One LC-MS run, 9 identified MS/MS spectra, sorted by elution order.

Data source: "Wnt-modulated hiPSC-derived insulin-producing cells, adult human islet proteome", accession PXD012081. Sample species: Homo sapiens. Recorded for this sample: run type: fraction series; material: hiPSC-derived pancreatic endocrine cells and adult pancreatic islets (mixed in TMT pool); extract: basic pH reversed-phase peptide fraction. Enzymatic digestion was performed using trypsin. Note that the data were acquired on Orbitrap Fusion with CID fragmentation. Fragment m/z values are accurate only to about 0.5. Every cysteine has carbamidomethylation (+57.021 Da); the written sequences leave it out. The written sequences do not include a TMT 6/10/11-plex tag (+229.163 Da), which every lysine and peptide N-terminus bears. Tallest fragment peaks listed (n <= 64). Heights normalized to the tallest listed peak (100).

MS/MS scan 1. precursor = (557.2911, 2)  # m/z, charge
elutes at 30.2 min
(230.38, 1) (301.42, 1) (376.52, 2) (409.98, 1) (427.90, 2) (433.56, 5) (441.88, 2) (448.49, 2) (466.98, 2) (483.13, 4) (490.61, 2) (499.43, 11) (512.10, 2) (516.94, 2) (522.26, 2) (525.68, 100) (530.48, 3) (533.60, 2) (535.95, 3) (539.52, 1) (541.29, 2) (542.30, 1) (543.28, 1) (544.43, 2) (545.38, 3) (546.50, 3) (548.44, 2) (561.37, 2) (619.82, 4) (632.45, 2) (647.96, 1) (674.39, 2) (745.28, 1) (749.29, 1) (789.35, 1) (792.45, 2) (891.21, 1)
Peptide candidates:
1. AFLACM(+15.99)R (confidence 90%)
Cleavages seen: 1 of 6
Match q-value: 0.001
Ions assigned:
(230.38, 1)[?] (301.42, 1)[?] (376.52, 2)[?] (409.98, 1)[?] (427.90, 2)[?] (433.56, 5)[?] (441.88, 2)[?] (448.49, 2)[?] (466.98, 2)[?] (483.13, 4)[?] (490.61, 2)[?] (499.43, 11)[?] (512.10, 2)[?] (516.94, 2)[?] (522.26, 2)[?] (525.68, 100)[?] (530.48, 3)[?] (533.60, 2)[?] (535.95, 3)[?] (539.52, 1)[?] (541.29, 2)[?] (542.30, 1)[?] (543.28, 1)[?] (544.43, 2)[?] (545.38, 3)[?] (546.50, 3)[?] (548.44, 2)[parent-18^2] (561.37, 2)[b3] (619.82, 4)[?] (632.45, 2)[?] (647.96, 1)[?] (674.39, 2)[?] (745.28, 1)[?] (749.29, 1)[?] (789.35, 1)[?] (792.45, 2)[?] (891.21, 1)[?]

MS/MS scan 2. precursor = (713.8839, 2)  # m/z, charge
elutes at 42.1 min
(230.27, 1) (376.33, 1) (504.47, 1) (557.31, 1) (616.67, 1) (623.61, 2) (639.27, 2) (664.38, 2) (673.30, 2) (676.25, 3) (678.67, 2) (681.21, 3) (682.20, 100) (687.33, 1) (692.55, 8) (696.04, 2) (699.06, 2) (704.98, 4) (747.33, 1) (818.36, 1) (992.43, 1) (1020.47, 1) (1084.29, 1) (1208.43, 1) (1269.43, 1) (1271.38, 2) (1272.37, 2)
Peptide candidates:
1. LCLM(+15.99)CQK (confidence 90%)
Cleavages seen: 1 of 6
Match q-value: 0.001
Ions assigned:
(230.27, 1)[?] (376.33, 1)[y1] (504.47, 1)[?] (557.31, 1)[?] (616.67, 1)[?] (623.61, 2)[?] (639.27, 2)[?] (664.38, 2)[?] (673.30, 2)[?] (676.25, 3)[?] (678.67, 2)[?] (681.21, 3)[?] (682.20, 100)[?] (687.33, 1)[?] (692.55, 8)[?] (696.04, 2)[?] (699.06, 2)[?] (704.98, 4)[parent-18^2] (747.33, 1)[?] (818.36, 1)[?] (992.43, 1)[?] (1020.47, 1)[?] (1084.29, 1)[?] (1208.43, 1)[?] (1269.43, 1)[?] (1271.38, 2)[?] (1272.37, 2)[?]

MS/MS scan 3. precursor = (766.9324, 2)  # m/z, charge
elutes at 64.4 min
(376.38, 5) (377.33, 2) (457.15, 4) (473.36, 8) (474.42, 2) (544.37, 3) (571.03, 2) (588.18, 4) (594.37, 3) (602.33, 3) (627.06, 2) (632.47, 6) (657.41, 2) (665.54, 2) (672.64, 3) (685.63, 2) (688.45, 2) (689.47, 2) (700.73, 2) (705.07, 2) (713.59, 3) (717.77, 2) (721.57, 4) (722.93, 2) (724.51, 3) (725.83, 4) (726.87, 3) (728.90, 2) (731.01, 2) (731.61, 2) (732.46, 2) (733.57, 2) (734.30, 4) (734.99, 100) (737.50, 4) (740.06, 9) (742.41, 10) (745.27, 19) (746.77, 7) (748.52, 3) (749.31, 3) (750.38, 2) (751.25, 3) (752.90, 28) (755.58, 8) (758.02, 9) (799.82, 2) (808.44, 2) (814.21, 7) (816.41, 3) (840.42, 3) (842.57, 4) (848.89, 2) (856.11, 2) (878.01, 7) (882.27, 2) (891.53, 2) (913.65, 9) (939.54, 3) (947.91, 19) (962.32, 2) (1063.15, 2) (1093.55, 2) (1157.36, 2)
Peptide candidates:
1. FYSM(+15.99)AAQIK (confidence 90%)
Cleavages seen: 2 of 8
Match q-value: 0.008
Ions assigned:
(376.38, 5)[y1] (377.33, 2)[?] (457.15, 4)[?] (473.36, 8)[?] (474.42, 2)[?] (544.37, 3)[?] (571.03, 2)[?] (588.18, 4)[?] (594.37, 3)[?] (602.33, 3)[?] (627.06, 2)[?] (632.47, 6)[?] (657.41, 2)[?] (665.54, 2)[?] (672.64, 3)[?] (685.63, 2)[?] (688.45, 2)[y4] (689.47, 2)[?] (700.73, 2)[?] (705.07, 2)[?] (713.59, 3)[?] (717.77, 2)[?] (721.57, 4)[?] (722.93, 2)[?] (724.51, 3)[?] (725.83, 4)[?] (726.87, 3)[?] (728.90, 2)[?] (731.01, 2)[?] (731.61, 2)[?] (732.46, 2)[?] (733.57, 2)[?] (734.30, 4)[?] (734.99, 100)[?] (737.50, 4)[?] (740.06, 9)[?] (742.41, 10)[y5-17] (745.27, 19)[?] (746.77, 7)[?] (748.52, 3)[?] (749.31, 3)[?] (750.38, 2)[?] (751.25, 3)[?] (752.90, 28)[?] (755.58, 8)[?] (758.02, 9)[parent-18^2] (799.82, 2)[?] (808.44, 2)[?] (814.21, 7)[?] (816.41, 3)[?] (840.42, 3)[?] (842.57, 4)[?] (848.89, 2)[?] (856.11, 2)[?] (878.01, 7)[?] (882.27, 2)[?] (891.53, 2)[?] (913.65, 9)[?] (939.54, 3)[?] (947.91, 19)[?] (962.32, 2)[?] (1063.15, 2)[?] (1093.55, 2)[?] (1157.36, 2)[?]

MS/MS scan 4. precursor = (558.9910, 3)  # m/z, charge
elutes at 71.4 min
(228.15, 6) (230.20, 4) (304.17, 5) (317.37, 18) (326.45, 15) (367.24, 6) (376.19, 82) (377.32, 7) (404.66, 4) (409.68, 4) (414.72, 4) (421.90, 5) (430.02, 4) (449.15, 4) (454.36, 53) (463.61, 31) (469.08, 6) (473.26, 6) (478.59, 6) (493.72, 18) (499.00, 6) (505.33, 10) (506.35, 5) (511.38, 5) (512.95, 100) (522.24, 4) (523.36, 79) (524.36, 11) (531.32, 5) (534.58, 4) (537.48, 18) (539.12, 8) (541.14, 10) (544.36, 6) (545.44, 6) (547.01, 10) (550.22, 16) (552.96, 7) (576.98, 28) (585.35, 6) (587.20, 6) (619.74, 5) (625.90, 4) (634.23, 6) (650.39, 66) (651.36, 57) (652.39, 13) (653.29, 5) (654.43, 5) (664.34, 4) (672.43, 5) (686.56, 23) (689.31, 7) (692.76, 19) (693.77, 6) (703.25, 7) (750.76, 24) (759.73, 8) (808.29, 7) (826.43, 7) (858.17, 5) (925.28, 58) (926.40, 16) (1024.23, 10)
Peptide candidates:
1. MRGFGFVQFK (confidence 95%)
Cleavages seen: 4 of 9
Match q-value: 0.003
Ions assigned:
(228.15, 6)[?] (230.20, 4)[?] (304.17, 5)[?] (317.37, 18)[?] (326.45, 15)[y3^2] (367.24, 6)[?] (376.19, 82)[y1] (377.32, 7)[y1 isotope] (404.66, 4)[?] (409.68, 4)[?] (414.72, 4)[?] (421.90, 5)[?] (430.02, 4)[?] (449.15, 4)[?] (454.36, 53)[b6-18^2] (463.61, 31)[b6^2] (469.08, 6)[?] (473.26, 6)[?] (478.59, 6)[?] (493.72, 18)[?] (499.00, 6)[?] (505.33, 10)[y2-18] (506.35, 5)[?] (511.38, 5)[?] (512.95, 100)[b7^2] (522.24, 4)[?] (523.36, 79)[y2] (524.36, 11)[y2 isotope] (531.32, 5)[?] (534.58, 4)[?] (537.48, 18)[?] (539.12, 8)[?] (541.14, 10)[?] (544.36, 6)[?] (545.44, 6)[?] (547.01, 10)[?] (550.22, 16)[?] (552.96, 7)[?] (576.98, 28)[b8^2] (585.35, 6)[?] (587.20, 6)[?] (619.74, 5)[?] (625.90, 4)[?] (634.23, 6)[?] (650.39, 66)[b9^2] (651.36, 57)[?] (652.39, 13)[?] (653.29, 5)[?] (654.43, 5)[?] (664.34, 4)[?] (672.43, 5)[?] (686.56, 23)[?] (689.31, 7)[?] (692.76, 19)[?] (693.77, 6)[?] (703.25, 7)[?] (750.76, 24)[?] (759.73, 8)[?] (808.29, 7)[?] (826.43, 7)[?] (858.17, 5)[?] (925.28, 58)[b6] (926.40, 16)[b6 isotope] (1024.23, 10)[?]

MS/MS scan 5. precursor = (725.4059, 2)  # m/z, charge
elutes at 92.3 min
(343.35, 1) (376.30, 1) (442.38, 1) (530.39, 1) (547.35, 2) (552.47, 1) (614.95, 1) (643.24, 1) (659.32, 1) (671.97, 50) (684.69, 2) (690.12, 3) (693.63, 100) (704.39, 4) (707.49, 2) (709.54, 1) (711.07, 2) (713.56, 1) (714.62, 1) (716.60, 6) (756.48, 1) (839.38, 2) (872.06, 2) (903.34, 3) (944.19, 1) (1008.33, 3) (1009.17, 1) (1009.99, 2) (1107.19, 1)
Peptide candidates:
1. LVSNLM(+15.99)PFQR (confidence 90%)
Cleavages seen: 1 of 9
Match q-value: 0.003
Ions assigned:
(343.35, 1)[?] (376.30, 1)[?] (442.38, 1)[?] (530.39, 1)[?] (547.35, 2)[?] (552.47, 1)[?] (614.95, 1)[?] (643.24, 1)[?] (659.32, 1)[?] (671.97, 50)[?] (684.69, 2)[?] (690.12, 3)[?] (693.63, 100)[?] (704.39, 4)[?] (707.49, 2)[?] (709.54, 1)[?] (711.07, 2)[?] (713.56, 1)[?] (714.62, 1)[?] (716.60, 6)[parent-18^2] (756.48, 1)[?] (839.38, 2)[?] (872.06, 2)[?] (903.34, 3)[?] (944.19, 1)[?] (1008.33, 3)[y8] (1009.17, 1)[y8 isotope] (1009.99, 2)[?] (1107.19, 1)[?]

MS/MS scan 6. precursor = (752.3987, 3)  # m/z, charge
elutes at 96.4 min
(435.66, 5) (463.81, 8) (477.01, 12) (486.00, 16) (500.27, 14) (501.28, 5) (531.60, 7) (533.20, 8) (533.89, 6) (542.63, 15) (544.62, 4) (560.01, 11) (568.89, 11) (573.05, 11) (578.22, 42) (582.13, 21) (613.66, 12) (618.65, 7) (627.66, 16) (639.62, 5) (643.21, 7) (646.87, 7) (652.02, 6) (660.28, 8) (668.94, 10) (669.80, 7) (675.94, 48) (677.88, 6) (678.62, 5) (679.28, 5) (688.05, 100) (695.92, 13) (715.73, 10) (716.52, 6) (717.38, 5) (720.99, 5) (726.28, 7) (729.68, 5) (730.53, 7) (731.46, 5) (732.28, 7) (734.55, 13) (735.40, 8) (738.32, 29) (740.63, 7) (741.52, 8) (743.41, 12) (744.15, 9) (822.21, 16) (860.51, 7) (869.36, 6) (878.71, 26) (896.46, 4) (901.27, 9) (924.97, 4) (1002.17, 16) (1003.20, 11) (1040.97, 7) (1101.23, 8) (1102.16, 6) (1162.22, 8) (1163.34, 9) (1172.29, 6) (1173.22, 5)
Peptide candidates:
1. TQICHTLAVTCQLPIDR (confidence 99%)
Cleavages seen: 10 of 16
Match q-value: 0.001
Ions assigned:
(435.66, 5)[?] (463.81, 8)[?] (477.01, 12)[?] (486.00, 16)[b6^2] (500.27, 14)[y4] (501.28, 5)[y4 isotope] (531.60, 7)[?] (533.20, 8)[?] (533.89, 6)[?] (542.63, 15)[?] (544.62, 4)[?] (560.01, 11)[?] (568.89, 11)[b8-18^2] (573.05, 11)[?] (578.22, 42)[b8^2] (582.13, 21)[?] (613.66, 12)[?] (618.65, 7)[?] (627.66, 16)[b9^2] (639.62, 5)[?] (643.21, 7)[y11^2] (646.87, 7)[?] (652.02, 6)[?] (660.28, 8)[?] (668.94, 10)[b10-18^2] (669.80, 7)[?] (675.94, 48)[?] (677.88, 6)[b10^2] (678.62, 5)[?] (679.28, 5)[?] (688.05, 100)[?] (695.92, 13)[?] (715.73, 10)[?] (716.52, 6)[?] (717.38, 5)[?] (720.99, 5)[?] (726.28, 7)[?] (729.68, 5)[?] (730.53, 7)[?] (731.46, 5)[?] (732.28, 7)[b4] (734.55, 13)[?] (735.40, 8)[?] (738.32, 29)[?] (740.63, 7)[?] (741.52, 8)[y6] (743.41, 12)[?] (744.15, 9)[?] (822.21, 16)[b12^2] (860.51, 7)[?] (869.36, 6)[b5] (878.71, 26)[b13^2] (896.46, 4)[?] (901.27, 9)[y7] (924.97, 4)[?] (1002.17, 16)[?] (1003.20, 11)[?] (1040.97, 7)[b16^2] (1101.23, 8)[?] (1102.16, 6)[?] (1162.22, 8)[?] (1163.34, 9)[?] (1172.29, 6)[?] (1173.22, 5)[?]

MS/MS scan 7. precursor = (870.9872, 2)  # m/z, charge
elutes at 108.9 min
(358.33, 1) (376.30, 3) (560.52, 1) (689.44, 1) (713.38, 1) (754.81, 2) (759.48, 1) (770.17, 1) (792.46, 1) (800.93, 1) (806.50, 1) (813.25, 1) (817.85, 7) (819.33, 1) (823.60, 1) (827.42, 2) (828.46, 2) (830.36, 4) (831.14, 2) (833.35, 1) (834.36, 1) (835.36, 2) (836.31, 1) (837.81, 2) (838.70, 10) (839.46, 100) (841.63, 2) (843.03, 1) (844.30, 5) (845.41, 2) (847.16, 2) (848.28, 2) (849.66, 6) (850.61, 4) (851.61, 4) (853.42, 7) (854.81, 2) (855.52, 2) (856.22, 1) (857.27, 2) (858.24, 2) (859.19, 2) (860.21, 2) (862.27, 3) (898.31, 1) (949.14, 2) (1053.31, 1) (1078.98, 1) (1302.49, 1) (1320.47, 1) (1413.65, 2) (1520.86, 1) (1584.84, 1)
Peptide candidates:
1. QTM(+15.99)GFLEEALK (confidence 90%)
Cleavages seen: 1 of 10
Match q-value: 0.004
Ions assigned:
(358.33, 1)[?] (376.30, 3)[y1] (560.52, 1)[?] (689.44, 1)[?] (713.38, 1)[?] (754.81, 2)[?] (759.48, 1)[?] (770.17, 1)[?] (792.46, 1)[?] (800.93, 1)[?] (806.50, 1)[?] (813.25, 1)[?] (817.85, 7)[?] (819.33, 1)[?] (823.60, 1)[?] (827.42, 2)[?] (828.46, 2)[?] (830.36, 4)[?] (831.14, 2)[?] (833.35, 1)[?] (834.36, 1)[?] (835.36, 2)[?] (836.31, 1)[?] (837.81, 2)[?] (838.70, 10)[?] (839.46, 100)[?] (841.63, 2)[?] (843.03, 1)[?] (844.30, 5)[?] (845.41, 2)[?] (847.16, 2)[?] (848.28, 2)[?] (849.66, 6)[?] (850.61, 4)[?] (851.61, 4)[?] (853.42, 7)[?] (854.81, 2)[?] (855.52, 2)[?] (856.22, 1)[?] (857.27, 2)[?] (858.24, 2)[?] (859.19, 2)[?] (860.21, 2)[?] (862.27, 3)[parent-18^2] (898.31, 1)[?] (949.14, 2)[?] (1053.31, 1)[?] (1078.98, 1)[?] (1302.49, 1)[?] (1320.47, 1)[?] (1413.65, 2)[?] (1520.86, 1)[?] (1584.84, 1)[?]

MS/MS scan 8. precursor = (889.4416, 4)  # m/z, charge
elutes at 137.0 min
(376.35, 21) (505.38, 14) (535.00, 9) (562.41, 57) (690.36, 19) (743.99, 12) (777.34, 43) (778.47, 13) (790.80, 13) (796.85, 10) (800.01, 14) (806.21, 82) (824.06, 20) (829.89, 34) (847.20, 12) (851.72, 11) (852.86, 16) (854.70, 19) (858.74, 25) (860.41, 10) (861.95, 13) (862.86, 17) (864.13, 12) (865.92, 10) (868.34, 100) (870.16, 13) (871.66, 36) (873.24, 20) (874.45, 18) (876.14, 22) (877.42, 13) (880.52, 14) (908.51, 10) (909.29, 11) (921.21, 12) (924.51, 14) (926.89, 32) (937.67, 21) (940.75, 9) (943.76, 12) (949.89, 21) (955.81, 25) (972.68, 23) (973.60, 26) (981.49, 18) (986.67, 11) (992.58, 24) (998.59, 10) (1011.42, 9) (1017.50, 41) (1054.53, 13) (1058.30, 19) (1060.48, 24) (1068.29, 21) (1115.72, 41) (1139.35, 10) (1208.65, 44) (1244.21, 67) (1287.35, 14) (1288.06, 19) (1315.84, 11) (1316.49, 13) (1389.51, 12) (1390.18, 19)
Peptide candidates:
1. LYNPENIYLSEHGGGAGNNWASGFSQGEK (confidence 99%)
Cleavages seen: 18 of 28
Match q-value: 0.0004
Ions assigned:
(376.35, 21)[y1] (505.38, 14)[y2] (535.00, 9)[y8^2] (562.41, 57)[y3] (690.36, 19)[y4] (743.99, 12)[?] (777.34, 43)[y5] (778.47, 13)[y5 isotope] (790.80, 13)[?] (796.85, 10)[?] (800.01, 14)[?] (806.21, 82)[y13^2] (824.06, 20)[?] (829.89, 34)[?] (847.20, 12)[?] (851.72, 11)[?] (852.86, 16)[?] (854.70, 19)[?] (858.74, 25)[?] (860.41, 10)[?] (861.95, 13)[?] (862.86, 17)[?] (864.13, 12)[?] (865.92, 10)[y23^3] (868.34, 100)[?] (870.16, 13)[y15^2] (871.66, 36)[?] (873.24, 20)[?] (874.45, 18)[?] (876.14, 22)[?] (877.42, 13)[?] (880.52, 14)[b13^2] (908.51, 10)[?] (909.29, 11)[b14^2] (921.21, 12)[?] (924.51, 14)[y6] (926.89, 32)[y17^2] (937.67, 21)[b15^2] (940.75, 9)[?] (943.76, 12)[?] (949.89, 21)[?] (955.81, 25)[?] (972.68, 23)[?] (973.60, 26)[?] (981.49, 18)[y7] (986.67, 11)[?] (992.58, 24)[?] (998.59, 10)[?] (1011.42, 9)[?] (1017.50, 41)[y27^3] (1054.53, 13)[?] (1058.30, 19)[?] (1060.48, 24)[y19^2] (1068.29, 21)[?] (1115.72, 41)[b19^2] (1139.35, 10)[?] (1208.65, 44)[b20^2] (1244.21, 67)[b21^2] (1287.35, 14)[?] (1288.06, 19)[b22^2] (1315.84, 11)[?] (1316.49, 13)[b23^2] (1389.51, 12)[b24^2] (1390.18, 19)[?]

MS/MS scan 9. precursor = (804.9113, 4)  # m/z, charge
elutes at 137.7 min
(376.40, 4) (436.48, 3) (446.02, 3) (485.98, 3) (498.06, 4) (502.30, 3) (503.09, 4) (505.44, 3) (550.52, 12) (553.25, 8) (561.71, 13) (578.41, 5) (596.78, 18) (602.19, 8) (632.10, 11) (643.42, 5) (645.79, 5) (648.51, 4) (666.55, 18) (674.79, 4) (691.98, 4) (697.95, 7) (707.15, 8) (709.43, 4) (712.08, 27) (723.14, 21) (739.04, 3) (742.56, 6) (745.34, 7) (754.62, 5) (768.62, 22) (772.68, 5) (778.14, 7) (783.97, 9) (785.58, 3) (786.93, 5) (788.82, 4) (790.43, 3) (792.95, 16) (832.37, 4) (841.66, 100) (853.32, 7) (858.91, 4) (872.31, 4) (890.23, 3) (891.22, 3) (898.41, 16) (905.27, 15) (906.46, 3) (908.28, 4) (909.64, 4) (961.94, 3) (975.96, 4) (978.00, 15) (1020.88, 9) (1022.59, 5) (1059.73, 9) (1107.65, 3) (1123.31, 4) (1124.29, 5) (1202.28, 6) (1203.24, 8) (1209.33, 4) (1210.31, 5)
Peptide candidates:
1. LHYPMVEYCIPTTSGEDVRDFTK (confidence 99%)
Cleavages seen: 8 of 22
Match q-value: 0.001
Ions assigned:
(376.40, 4)[y1] (436.48, 3)[?] (446.02, 3)[?] (485.98, 3)[?] (498.06, 4)[?] (502.30, 3)[?] (503.09, 4)[?] (505.44, 3)[?] (550.52, 12)[b7^2] (553.25, 8)[?] (561.71, 13)[y13^3] (578.41, 5)[?] (596.78, 18)[?] (602.19, 8)[?] (632.10, 11)[b8^2] (643.42, 5)[b3] (645.79, 5)[?] (648.51, 4)[?] (666.55, 18)[?] (674.79, 4)[?] (691.98, 4)[?] (697.95, 7)[?] (707.15, 8)[?] (709.43, 4)[?] (712.08, 27)[b9^2] (723.14, 21)[?] (739.04, 3)[?] (742.56, 6)[y11^2] (745.34, 7)[?] (754.62, 5)[?] (768.62, 22)[b10^2] (772.68, 5)[?] (778.14, 7)[?] (783.97, 9)[y12-18^2] (785.58, 3)[?] (786.93, 5)[?] (788.82, 4)[?] (790.43, 3)[?] (792.95, 16)[y12^2] (832.37, 4)[?] (841.66, 100)[y13^2] (853.32, 7)[?] (858.91, 4)[?] (872.31, 4)[?] (890.23, 3)[?] (891.22, 3)[?] (898.41, 16)[y14^2] (905.27, 15)[?] (906.46, 3)[?] (908.28, 4)[?] (909.64, 4)[?] (961.94, 3)[?] (975.96, 4)[?] (978.00, 15)[y15^2] (1020.88, 9)[?] (1022.59, 5)[?] (1059.73, 9)[y16^2] (1107.65, 3)[?] (1123.31, 4)[?] (1124.29, 5)[?] (1202.28, 6)[?] (1203.24, 8)[?] (1209.33, 4)[?] (1210.31, 5)[?]